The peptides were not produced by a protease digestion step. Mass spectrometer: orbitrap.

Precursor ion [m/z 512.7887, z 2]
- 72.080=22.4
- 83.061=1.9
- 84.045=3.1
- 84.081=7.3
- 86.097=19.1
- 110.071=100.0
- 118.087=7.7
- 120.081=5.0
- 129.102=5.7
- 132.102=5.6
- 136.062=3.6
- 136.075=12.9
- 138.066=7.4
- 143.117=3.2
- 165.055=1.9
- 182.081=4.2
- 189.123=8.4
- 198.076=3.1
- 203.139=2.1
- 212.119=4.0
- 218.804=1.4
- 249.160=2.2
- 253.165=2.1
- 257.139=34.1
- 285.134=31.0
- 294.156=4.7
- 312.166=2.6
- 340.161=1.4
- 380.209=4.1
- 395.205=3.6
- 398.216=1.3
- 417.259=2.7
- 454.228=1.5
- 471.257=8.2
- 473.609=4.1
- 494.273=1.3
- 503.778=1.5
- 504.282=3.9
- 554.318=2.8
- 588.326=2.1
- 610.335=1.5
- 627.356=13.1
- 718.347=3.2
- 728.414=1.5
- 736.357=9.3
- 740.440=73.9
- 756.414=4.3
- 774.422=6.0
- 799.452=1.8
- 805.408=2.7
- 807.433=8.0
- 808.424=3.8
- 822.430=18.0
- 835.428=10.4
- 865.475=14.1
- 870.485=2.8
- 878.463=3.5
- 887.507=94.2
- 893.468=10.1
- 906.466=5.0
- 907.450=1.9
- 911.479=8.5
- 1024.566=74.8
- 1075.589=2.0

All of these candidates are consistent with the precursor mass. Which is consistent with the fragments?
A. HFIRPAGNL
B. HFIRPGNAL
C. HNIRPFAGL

HFIRPGNAL, option B.

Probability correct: 99%
Peak identities:
imm L/I 86.097
imm H 110.071
imm F 120.081
y1 132.102
y2 203.139
a2 257.139
b2 285.134
internal PGNA 340.161
b3-H2O 380.209
b3 398.216
internal FIR 417.259
y5-NH3 454.228
y5 471.257
p-H2O^2+ 503.778
b4 554.318
y6-NH3 610.335
y6 627.356
y7 740.440
b7-NH3 805.408
b7 822.430
a8 865.475
y8-NH3 870.485
y8 887.507
b8 893.468
p 1024.566